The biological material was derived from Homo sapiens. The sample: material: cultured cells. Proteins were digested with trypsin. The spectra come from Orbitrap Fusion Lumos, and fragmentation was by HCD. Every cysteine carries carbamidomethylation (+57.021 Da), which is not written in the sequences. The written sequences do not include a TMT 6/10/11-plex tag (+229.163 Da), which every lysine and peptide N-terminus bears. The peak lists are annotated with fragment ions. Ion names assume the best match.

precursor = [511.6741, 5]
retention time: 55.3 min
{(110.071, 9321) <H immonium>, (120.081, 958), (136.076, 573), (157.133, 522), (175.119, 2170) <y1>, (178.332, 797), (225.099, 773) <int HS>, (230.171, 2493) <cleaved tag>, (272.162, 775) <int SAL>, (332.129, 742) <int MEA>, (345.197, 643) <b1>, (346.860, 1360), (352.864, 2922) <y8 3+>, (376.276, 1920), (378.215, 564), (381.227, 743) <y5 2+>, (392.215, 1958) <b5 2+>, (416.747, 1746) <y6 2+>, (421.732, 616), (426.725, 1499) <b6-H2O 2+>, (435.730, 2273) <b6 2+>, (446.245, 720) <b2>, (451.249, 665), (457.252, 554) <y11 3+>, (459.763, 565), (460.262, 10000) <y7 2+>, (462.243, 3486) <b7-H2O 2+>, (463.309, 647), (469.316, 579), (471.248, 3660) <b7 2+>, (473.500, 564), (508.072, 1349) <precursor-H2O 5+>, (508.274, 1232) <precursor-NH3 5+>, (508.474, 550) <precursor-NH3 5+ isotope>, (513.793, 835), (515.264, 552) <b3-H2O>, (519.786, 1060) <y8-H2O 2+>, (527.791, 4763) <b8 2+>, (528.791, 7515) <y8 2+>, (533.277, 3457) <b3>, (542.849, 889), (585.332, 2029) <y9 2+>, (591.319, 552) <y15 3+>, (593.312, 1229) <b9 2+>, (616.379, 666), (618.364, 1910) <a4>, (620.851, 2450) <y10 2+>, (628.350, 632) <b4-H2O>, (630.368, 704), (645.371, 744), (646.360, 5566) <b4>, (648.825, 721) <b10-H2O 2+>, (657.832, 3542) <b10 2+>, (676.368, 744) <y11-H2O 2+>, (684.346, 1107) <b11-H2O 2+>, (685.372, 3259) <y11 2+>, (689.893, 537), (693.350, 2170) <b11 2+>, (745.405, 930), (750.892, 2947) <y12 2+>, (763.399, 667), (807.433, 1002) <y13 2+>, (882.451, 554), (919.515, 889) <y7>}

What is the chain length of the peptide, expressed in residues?
It has 20 residues.

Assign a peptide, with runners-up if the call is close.
DTSLHSALMEAIHSAGGKDR (prob. 99%)

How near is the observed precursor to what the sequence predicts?
Compared with the calculated m/z (511.6748), the error amounts to -1.3 ppm.

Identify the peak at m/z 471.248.
That's b7 2+ at m/z 471.248, in other words the first 7 residues (DTSLHSA), charge 2+.